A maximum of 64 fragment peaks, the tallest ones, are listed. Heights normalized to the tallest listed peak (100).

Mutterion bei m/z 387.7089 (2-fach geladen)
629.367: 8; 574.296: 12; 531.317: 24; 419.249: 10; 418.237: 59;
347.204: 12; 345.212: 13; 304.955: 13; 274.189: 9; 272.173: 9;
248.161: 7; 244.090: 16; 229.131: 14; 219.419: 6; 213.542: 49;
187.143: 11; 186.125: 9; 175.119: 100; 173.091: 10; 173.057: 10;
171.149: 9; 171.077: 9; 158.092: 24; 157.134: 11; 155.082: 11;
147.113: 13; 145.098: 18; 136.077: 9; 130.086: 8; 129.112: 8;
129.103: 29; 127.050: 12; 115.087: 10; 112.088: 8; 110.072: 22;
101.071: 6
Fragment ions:
| m/z | ion |
|---|---|
| 175.119 | y1 |
| 347.204 | y3 |
| 418.237 | y4 |
| 531.317 | y5 |
| 173.057 | b2 |
| 244.090 | b3 |
| 158.092 | y1-NH3 |
| 229.131 | y2-NH3 |
| 145.098 | AT-CO internal |
| 155.082 | AT-H2O internal |
| 173.091 | AT internal |
| 112.088 | immonium R-NH3 |
| 129.112 | immonium R |
Sequence: GDALATAR
Match confidence: good, 95%
Other contenders: none in contention
Elemental formula: C31H55N11O12 | Calculated mass: 773.4032 Da | Precursor error: +0.1 ppm | Matched intensity: 52% | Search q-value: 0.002 | Residues the ladder does not order: G1-D2, T6-A7

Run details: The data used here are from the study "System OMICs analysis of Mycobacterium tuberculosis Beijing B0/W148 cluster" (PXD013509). The sample derives from Mycobacterium tuberculosis. Sample details: material: cells; medium: Middlebrook 7H9 with OADC; extract: whole-cell lysate, in-gel trypsin digest. Proteins were cut into peptides with trypsin. What were the spectra measured on? Q Exactive.